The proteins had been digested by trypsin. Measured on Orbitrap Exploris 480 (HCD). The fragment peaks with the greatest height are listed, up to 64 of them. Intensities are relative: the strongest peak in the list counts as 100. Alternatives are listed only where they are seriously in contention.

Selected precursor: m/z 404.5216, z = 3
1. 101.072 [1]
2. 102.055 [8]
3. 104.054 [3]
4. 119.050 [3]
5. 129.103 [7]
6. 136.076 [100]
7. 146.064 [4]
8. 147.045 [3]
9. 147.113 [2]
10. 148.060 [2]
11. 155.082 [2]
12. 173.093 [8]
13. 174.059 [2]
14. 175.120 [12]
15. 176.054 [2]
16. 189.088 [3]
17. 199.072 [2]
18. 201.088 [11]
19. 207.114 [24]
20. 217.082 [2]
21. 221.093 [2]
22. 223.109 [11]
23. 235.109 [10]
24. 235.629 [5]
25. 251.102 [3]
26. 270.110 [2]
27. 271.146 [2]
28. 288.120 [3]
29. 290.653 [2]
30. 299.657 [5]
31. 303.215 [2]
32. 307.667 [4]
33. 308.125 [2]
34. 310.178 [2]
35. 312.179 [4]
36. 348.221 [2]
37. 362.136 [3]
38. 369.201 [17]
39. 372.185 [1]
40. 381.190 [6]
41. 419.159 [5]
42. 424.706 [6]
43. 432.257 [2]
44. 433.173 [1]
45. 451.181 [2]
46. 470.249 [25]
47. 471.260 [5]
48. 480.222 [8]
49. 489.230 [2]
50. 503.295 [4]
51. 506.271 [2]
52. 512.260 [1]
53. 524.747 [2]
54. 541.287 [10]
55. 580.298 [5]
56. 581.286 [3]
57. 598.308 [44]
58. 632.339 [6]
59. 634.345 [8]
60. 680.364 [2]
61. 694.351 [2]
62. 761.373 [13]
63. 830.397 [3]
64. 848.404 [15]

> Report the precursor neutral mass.
The expression (m/z − 1.00728) × 3 evaluates to 1210.543 Da.

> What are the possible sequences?
YAESYGATGHR
Assignment confidence: 99%

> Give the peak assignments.
136.076 -> Y immonium; 598.308 -> y6; 470.249 -> y4; 207.114 -> a2; 369.201 -> y3; 848.404 -> y8; 761.373 -> y7; 175.120 -> y1; 223.109 -> internal SY-CO; 201.088 -> internal AE; 541.287 -> y5; 235.109 -> b2; 173.093 -> internal AT; 102.055 -> E immonium; 480.222 -> y9-H2O^2; 381.190 -> y7^2; 424.706 -> y8^2; 580.298 -> y6-H2O; 299.657 -> y6^2; 235.629 -> y4^2; 312.179 -> y2; 288.120 -> internal AES; 251.102 -> internal SY; 581.286 -> y6-NH3; 830.397 -> y8-H2O; 189.088 -> internal ES-CO; 221.093 -> internal YG; 308.125 -> internal SYG; 217.082 -> internal ES; 270.110 -> internal AES-H2O; 524.747 -> y10^2; 199.072 -> internal ES-H2O; 489.230 -> y9^2; 155.082 -> internal AT-H2O; 451.181 -> b4; 290.653 -> y6-H2O^2; 271.146 -> y5^2; 372.185 -> y7-H2O^2; 433.173 -> b4-H2O

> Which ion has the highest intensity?
The peak at m/z 136.076 is the ion Y immonium, which here means the immonium ion of tyrosine.

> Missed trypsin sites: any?
Missed sites: 0.

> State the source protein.
Thiamine pyrophosphate-requiring enzyme (DVU_3293, Q725Y1, Nitratidesulfovibrio vulgaris), residues 490 to 500.